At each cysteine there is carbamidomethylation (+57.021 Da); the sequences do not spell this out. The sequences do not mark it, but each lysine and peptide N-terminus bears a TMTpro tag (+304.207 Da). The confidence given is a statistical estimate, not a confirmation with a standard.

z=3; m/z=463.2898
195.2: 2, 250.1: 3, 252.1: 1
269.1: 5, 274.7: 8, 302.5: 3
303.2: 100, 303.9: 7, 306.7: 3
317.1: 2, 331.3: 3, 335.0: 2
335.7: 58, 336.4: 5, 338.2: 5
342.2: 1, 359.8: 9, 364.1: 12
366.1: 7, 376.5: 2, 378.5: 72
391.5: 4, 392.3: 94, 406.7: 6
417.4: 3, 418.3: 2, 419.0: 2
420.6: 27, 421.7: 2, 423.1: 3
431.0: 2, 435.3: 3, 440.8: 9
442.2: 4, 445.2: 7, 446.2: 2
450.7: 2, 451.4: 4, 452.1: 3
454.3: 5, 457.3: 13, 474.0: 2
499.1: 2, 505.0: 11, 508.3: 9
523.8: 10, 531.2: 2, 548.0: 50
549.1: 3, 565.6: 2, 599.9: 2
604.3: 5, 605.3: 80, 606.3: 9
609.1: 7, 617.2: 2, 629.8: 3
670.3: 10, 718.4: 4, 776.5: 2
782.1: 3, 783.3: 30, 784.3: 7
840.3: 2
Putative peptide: HLDAVPK (0.85) or other (0.15)
Mods: only the fixed ones
Precursor mass error: -0.3 ppm
Share of listed intensity explained: 19%
Backbone bonds with an ion: 5 of 6
Source protein: Ectopic P granules protein 5 homolog (EPG5, Q9HCE0)
Protein positions: 2206-2212
Precursor neutral mass: 1386.848 Da
Order not fixed by the main ion series: A4-V5
Peaks accounted for: 451.4 [y1], 274.7 [y2^2], 718.4 [y4], 359.8 [y4^2], 417.4 [y5^2], 442.2 [b1], 670.3 [b3], 335.7 [b3^2], 420.6 [b5^2], 457.3 [precursor-H2O^3]

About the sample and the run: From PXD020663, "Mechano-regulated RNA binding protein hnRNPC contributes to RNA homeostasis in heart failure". The specimen is from Homo sapiens. Digestion enzyme: trypsin. Measured on Orbitrap Fusion Lumos (CID). Fragment tolerance: 0.5 m/z.